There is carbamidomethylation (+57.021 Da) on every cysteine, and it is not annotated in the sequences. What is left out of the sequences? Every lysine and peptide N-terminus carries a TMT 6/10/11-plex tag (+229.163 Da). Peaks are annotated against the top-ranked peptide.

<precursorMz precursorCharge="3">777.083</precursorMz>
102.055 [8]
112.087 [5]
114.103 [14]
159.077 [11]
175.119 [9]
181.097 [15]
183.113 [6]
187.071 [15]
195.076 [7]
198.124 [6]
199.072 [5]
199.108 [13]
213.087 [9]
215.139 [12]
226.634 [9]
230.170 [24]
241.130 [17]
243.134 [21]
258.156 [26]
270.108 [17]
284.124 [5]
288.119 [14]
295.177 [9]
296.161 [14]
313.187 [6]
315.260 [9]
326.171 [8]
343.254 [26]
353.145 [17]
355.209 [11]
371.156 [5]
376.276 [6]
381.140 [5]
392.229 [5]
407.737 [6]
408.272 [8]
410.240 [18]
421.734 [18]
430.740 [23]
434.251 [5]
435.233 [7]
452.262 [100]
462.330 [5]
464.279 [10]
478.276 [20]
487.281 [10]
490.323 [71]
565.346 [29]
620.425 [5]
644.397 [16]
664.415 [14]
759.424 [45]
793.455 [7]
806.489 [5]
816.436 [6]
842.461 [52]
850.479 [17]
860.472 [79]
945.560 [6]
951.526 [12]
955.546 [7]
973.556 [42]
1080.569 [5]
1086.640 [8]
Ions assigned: 343.254 b1 +I | 490.323 b2 +F | 644.397 b4 +PG | 759.424 b5 +D | 860.472 b6 +T | 973.556 b7 +I | 1086.640 b8 +L | 842.461 b6-H2O | 955.546 b7-H2O | 315.260 a1 | 462.330 a2 | 945.560 a7 | 270.108 int(PGD) | 288.119 int(ETG) | 371.156 int(PGDT) | 102.055 imm. E | 112.087 imm. R-NH3 | 230.170 whole tag
Proposed peptides: {"IFPGDTILETGEVIPPMRD": 0.90}
Modifications: only the fixed ones | Theoretical neutral mass: 2328.2238 Da | Share of listed intensity explained: 42% | Bond coverage: 7 of 18 | Protein match: NADH dehydrogenase [ubiquinone] 1 beta subcomplex subunit 6 (Ndufb6, Q3UIU2) | Position in protein: 104-122 | Peptide ends: one end was not made by the enzyme | Stretches of unproven order: P3-G4, E9-D19

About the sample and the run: This one is from Mus musculus. Experimental condition: strain: C57BL/6 background; material: tibialis anterior muscle; health: mixed: healthy and Duchenne muscular dystrophy models; time: 16 weeks of age; multiplexed genotypes: wild type, mdx, mdx52 (3 mice each); fraction: IEF fraction 19. Proteins were cut into peptides with trypsin. Mass spectrometer Q Exactive, fragmentation HCD.